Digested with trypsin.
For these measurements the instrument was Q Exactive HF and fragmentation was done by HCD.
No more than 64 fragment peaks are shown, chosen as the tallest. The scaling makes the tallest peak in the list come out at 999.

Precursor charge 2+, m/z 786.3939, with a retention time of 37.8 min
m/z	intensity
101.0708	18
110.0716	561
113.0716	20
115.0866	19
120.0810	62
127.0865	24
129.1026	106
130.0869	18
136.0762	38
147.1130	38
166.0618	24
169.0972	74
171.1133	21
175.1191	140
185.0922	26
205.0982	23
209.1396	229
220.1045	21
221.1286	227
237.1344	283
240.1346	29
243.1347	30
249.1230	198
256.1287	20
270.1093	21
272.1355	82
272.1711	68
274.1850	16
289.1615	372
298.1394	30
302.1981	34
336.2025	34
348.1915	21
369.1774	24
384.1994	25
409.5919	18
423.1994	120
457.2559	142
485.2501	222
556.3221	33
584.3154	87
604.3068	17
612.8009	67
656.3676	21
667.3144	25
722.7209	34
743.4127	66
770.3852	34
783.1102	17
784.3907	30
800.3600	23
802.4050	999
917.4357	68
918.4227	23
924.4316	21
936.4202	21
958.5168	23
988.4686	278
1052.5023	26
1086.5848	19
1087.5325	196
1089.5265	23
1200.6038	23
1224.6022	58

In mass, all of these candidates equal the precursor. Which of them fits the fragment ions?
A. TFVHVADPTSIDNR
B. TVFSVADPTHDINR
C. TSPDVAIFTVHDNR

Answer: A, TFVHVADPTSIDNR. b and y ions matched to peaks: 14 for A, 5 for B and 2 for C.

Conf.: confident, 99%
Assignments:
175.12: y1
289.16: y2
604.31: y5
802.41: y7
917.44: y8
988.47: y9
1087.53: y10
1224.60: y11
612.80: y11++
249.12: b2
348.19: b3
485.25: b4
584.32: b5
770.39: b7
272.14: y2-NH3
784.39: y7-H2O
221.13: a2
457.26: a4
556.32: a5
171.11: internal-VA
209.14: internal-VH-CO
237.13: internal-VH
336.20: internal-VHV
384.20: internal-FVH
423.20: internal-HVAD
110.07: imm H
120.08: imm F